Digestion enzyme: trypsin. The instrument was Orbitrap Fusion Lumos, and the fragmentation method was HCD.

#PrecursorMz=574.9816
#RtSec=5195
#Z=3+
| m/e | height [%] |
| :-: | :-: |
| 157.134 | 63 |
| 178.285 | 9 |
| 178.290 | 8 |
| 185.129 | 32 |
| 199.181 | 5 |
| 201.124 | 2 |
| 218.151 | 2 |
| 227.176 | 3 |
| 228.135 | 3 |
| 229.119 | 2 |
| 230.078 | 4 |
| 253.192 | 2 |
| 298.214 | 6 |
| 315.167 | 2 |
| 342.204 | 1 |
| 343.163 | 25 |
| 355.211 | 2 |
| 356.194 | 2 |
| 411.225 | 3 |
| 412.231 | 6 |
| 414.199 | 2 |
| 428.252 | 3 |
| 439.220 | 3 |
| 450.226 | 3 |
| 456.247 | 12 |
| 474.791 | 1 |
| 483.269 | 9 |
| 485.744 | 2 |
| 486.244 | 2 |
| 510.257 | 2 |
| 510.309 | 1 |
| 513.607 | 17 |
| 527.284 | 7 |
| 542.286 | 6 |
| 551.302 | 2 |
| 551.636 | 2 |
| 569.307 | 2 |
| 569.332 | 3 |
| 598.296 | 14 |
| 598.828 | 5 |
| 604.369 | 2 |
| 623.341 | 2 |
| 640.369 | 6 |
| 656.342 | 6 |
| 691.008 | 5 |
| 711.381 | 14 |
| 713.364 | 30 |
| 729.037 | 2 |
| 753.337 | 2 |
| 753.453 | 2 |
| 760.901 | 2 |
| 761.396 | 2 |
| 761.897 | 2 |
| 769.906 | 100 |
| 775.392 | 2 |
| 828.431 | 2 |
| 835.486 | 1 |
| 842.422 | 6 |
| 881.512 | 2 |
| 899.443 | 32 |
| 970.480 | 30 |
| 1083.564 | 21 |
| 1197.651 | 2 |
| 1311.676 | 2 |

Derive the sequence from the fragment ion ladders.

The neutral mass of the precursor (m/z 574.9816, 3+) is 1721.923 Da.

Beginning at water plus a proton (19.018), read the y ions from the C-terminus:
y2 218.151: +199.133 = a gap consistent with A + K
y3 355.211: +137.060 = H
y4 412.231: +57.020 = G
y5 483.269: +71.038 = A
y6 598.296: +115.027 = D
y7 711.381: +113.085 = L/I
y8 842.422: +131.041 = M
y9 899.443: +57.021 = G
y10 970.480: +71.037 = A
y11 1083.564: +113.084 = L/I
What remains between the final y ion and the whole peptide (MH+)? 639.37 = a gap, left open

b series read N-terminus first; origin at a proton (1.007):
b2 185.129: +184.122 = a gap consistent with A + L/I
b3 298.214: +113.085 = L/I
b5 527.284: +229.070 = a gap consistent with D + N
b6 640.369: +113.085 = L/I
b7 753.453: +113.084 = L/I
b ion 881.512: +128.059 = a gap consistent with Q, or A + G

These steps get as far as [gap 184.122]L[gap 229.070]LLAGMLDAGH[gap 199.133], leaving the gaps open. L stands for leucine or isoleucine, which have the same mass.

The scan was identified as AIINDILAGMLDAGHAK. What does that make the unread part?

184.122 Da is AI, whose residues add up to 184.121.
229.070 Da is ND, whose residues add up to 229.070.
199.133 Da is AK, whose residues add up to 199.132.
Peptide mass: 1721.913 Da (calculated).

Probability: 0.99
Marked peaks: 157.134 -> a2 | 185.129 -> b2 | 199.181 -> int. II-CO | 201.124 -> y2-NH3 | 218.151 -> y2 | 227.176 -> int. II | 228.135 -> int. IN | 229.119 -> int. DI | 230.078 -> int. ND | 298.214 -> b3 | 342.204 -> int. DIL | 343.163 -> int. IND | 355.211 -> y3 | 356.194 -> y7^2 | 412.231 -> y4 | 450.226 -> y9^2 | 456.247 -> int. IIND | 483.269 -> y5 | 485.744 -> y10^2 | 486.244 -> y10^2 M+1 | 510.257 -> b5-NH3 | 513.607 -> y15^3 | 527.284 -> b5 | 542.286 -> y11^2 | 551.302 -> y16^3 | 551.636 -> y16^3 M+1 | 569.307 -> prec-NH3^3 | 598.296 -> y6 | 598.828 -> y12^2 | 623.341 -> b6-NH3 | 640.369 -> b6 | 656.342 -> y13^2 | 711.381 -> y7 | 713.364 -> y14^2 | 753.453 -> b7 | 760.901 -> y15-H2O^2 | 761.396 -> y15-NH3^2 | 761.897 -> y15-NH3^2 M+1 | 769.906 -> y15^2 | 842.422 -> y8 | 881.512 -> b9 | 899.443 -> y9 | 970.480 -> y10 | 1083.564 -> y11